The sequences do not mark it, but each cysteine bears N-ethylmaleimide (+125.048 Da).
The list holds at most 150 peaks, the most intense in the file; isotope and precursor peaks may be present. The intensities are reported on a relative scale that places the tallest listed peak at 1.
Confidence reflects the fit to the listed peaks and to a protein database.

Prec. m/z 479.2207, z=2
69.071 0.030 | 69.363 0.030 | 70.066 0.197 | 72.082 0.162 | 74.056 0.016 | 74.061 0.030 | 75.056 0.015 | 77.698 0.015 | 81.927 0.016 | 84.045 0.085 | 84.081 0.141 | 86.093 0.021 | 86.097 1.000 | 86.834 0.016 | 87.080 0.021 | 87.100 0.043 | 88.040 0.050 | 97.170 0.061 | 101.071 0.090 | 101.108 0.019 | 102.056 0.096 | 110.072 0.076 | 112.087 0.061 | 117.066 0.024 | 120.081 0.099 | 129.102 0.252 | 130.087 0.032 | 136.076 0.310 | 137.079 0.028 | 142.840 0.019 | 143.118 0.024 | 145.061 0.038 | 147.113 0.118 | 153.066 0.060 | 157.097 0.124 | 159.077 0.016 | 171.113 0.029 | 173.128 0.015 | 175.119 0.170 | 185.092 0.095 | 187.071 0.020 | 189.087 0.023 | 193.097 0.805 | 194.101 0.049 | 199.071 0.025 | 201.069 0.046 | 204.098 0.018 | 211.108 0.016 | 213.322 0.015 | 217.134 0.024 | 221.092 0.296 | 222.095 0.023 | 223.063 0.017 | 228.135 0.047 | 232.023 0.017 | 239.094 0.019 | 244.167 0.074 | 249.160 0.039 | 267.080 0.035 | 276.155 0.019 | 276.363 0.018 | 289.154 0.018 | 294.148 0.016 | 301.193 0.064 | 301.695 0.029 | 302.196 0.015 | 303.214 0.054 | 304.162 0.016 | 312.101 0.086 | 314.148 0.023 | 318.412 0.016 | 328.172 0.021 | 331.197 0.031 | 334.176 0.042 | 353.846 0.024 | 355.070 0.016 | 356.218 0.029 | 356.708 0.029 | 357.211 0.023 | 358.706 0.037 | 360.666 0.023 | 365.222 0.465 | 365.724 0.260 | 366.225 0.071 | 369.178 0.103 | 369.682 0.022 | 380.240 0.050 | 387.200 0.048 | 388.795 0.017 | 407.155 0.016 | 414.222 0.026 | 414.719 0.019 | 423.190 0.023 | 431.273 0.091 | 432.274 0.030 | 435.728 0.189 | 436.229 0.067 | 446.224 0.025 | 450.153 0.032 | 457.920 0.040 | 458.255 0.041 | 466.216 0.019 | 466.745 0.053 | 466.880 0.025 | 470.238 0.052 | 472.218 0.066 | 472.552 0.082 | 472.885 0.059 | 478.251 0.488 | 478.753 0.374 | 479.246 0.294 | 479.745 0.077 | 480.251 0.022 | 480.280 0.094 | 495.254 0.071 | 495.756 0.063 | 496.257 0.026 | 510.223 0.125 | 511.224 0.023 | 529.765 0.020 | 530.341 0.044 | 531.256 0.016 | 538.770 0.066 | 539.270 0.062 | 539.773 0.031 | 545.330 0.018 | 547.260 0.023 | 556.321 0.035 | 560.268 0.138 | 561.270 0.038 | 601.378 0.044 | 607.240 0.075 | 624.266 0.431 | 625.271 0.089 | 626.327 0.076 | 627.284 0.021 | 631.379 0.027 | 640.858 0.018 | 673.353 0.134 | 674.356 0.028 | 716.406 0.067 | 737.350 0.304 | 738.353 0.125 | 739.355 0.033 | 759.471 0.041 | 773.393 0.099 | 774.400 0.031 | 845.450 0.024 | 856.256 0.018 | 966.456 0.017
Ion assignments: imm(E-H2O) 84.045 | imm(K-NH3) 84.081 | imm(L/I) 86.097 | imm(L/I) isotope 87.100 | imm(K) 101.108 | imm(E) 102.056 | y1-H2O 129.102 | y1-NH3 130.087 | imm(Y) 136.076 | imm(Y) isotope 137.079 | y1 147.113 | a2 193.097 | a2 isotope 194.101 | b2 221.092 | b2 isotope 222.095 | internal IN 228.135 | y2 276.155 | b3 334.176 | y6-NH3++ 360.666 | y6++ 369.178 | y6++ isotope 369.682 | y3 423.190 | y4-CH4SO 446.224 | y4 510.223 | y4 isotope 511.224 | y5-CH4SO 560.268 | y5-CH4SO isotope 561.270 | y5-NH3 607.240 | y5 624.266 | y5 isotope 625.271 | y6-CH4SO 673.353 | y6-CH4SO isotope 674.356 | y6 737.350 | y6 isotope 738.353 | y6 2nd isotope 739.355
Potential peptides:
#1 GYINSM(+15.99)EK (0.99)
PTMs: oxidation on M6; Calculated monoisotopic mass: 956.4273 Da; Mass error: -0.5 ppm; Cleavages seen: 6 of 7; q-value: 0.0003; Protein match: Methionine--tRNA ligase, cytoplasmic (MetRS, A1ZBE9); Taxon: Drosophila melanogaster; Residues the ladder does not order: G1-Y2

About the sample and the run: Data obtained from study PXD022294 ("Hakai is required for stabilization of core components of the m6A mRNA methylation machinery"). The sample was taken from Drosophila melanogaster. Enzyme used for proteolysis: trypsin. The fragmentation method was HCD, and the measurements were made on Q Exactive Plus.